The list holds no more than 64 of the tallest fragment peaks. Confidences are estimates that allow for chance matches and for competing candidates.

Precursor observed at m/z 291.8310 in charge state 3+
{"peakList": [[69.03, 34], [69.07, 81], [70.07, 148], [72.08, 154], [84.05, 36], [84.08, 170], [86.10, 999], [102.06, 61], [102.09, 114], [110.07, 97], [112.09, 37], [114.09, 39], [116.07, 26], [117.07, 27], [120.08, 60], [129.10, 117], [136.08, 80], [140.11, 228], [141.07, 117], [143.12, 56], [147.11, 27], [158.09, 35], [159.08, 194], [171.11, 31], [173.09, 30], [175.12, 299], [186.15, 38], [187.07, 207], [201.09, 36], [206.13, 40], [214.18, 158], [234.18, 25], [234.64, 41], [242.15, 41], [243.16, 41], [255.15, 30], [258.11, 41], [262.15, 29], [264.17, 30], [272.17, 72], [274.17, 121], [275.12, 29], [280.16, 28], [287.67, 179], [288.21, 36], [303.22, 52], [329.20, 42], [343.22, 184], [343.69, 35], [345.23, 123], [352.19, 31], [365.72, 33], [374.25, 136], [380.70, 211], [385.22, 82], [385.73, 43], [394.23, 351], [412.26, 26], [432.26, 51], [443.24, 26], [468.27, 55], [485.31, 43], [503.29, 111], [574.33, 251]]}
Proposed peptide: IGEAEAKR 0.99
Explained intensity: 43%
Source protein: Flotillin-1 (FLOT1, O75955)
Taxon: Homo sapiens
Precursor neutral mass: 872.471 Da
Peak annotations:
  175.12 y1
  303.22 y2
  374.25 y3
  503.29 y4
  574.33 y5
  287.67 y5(2+)
  352.19 y6(2+)
  380.70 y7(2+)
  171.11 b2
  158.09 y1-17
  143.12 a2
  258.11 internal GEA
  84.05 E-18 immonium
  84.08 K-17 immonium
  86.10 L/I immonium
  102.06 E immonium
  112.09 R-17 immonium

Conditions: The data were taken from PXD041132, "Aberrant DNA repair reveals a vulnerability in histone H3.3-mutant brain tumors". The biological source of the sample is Homo sapiens. Peptides were produced with trypsin as the protease. Spectra from Q Exactive HF, fragmentation method HCD.